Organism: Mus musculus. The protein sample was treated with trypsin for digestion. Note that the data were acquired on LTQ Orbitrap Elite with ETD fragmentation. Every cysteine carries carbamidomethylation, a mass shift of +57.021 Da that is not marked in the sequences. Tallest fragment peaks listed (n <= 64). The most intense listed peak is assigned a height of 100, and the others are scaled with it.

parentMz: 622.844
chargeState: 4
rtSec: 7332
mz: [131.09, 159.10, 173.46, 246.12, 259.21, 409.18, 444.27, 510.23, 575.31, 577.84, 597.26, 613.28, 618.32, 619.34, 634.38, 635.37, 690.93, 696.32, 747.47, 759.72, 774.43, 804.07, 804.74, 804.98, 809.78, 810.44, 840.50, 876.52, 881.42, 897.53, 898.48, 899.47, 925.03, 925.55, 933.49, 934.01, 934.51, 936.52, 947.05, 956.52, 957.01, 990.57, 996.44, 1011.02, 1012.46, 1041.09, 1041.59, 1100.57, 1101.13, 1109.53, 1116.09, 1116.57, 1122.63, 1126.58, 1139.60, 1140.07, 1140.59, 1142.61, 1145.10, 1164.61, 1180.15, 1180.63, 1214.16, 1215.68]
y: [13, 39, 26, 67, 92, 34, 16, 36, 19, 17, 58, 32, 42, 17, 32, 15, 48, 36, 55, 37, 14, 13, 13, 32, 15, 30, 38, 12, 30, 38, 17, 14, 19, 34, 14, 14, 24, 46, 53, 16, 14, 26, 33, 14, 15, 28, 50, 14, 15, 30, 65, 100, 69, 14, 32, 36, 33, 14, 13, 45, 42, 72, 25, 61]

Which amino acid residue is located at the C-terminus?
It is lysine (K).

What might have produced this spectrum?
- IKDPM(ox)RAIVPILLDANVSTYDK: 99%

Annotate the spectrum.
z1 at 131.09; z2 at 246.12; c2 at 259.21; z3 at 409.18; z4 at 510.23; c10²⁺ at 577.84; z5 at 597.26; y5 at 613.28; c5 at 618.32; c11²⁺ at 634.38; c12²⁺ at 690.93; z6 at 696.32; c13²⁺ at 747.47; c6 at 774.43; c14²⁺ at 804.98; c15²⁺ at 840.50; z8 at 881.42; c16²⁺ at 897.53; z17²⁺ at 936.52; c17²⁺ at 947.05; c18²⁺ at 990.57; z9 at 996.44; y9 at 1012.46; c19²⁺ at 1041.09; c19²⁺ isotope at 1041.59; z10 at 1109.53; z20²⁺ at 1116.09; c20²⁺ at 1122.63; c21²⁺ at 1180.15